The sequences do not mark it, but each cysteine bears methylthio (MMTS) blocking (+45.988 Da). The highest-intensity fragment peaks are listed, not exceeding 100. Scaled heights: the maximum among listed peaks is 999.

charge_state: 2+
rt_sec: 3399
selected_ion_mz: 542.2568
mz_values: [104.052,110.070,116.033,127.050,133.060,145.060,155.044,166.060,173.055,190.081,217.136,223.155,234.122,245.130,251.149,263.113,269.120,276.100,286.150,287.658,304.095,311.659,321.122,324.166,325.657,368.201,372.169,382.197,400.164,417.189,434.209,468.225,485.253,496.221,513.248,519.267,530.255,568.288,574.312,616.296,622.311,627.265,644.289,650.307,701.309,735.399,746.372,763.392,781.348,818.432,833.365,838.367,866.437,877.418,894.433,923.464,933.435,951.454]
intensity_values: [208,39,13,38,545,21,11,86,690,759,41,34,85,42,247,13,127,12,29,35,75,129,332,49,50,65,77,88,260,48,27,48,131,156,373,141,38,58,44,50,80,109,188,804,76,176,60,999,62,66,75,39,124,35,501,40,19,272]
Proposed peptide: IHPGNMLMGN
Reliability: very high
Next best: none
PTMs: none
Precursor mass error: -1.0 ppm
Cleavages seen: 6 of 9
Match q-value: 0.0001
Measured neutral mass: 1082.499 Da
Cleavage: one end was not made by the enzyme
Order not shown by the fragments: I1-H2, P3-N5
Ion assignments:
b7 763.39
b6 650.31
y2 190.08
y2-NH3 173.06
y1 133.06
b8 894.43
int PGNML 513.25
y3 321.12
b9 951.45
int PGNM 400.16
b2 251.15
imm. M 104.05
int PGNMLM 644.29
a7 735.40
b5 519.27
a8 866.44
b7++ 382.20
a6 622.31
y3-NH3 304.10
y8 833.37
b7-NH3 746.37
b6++ 325.66
int ML 245.13
int ML-CO 217.14
a9 923.46
imm. H 110.07
a2 223.16
y4 434.21
b9-H2O 933.44
y1-NH3 116.03

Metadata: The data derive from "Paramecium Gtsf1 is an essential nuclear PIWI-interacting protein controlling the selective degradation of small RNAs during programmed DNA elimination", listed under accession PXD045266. Species sampled: Paramecium triaurelia. Proteins were cut into peptides with trypsin. Mass spectrometer: LTQ Orbitrap Elite.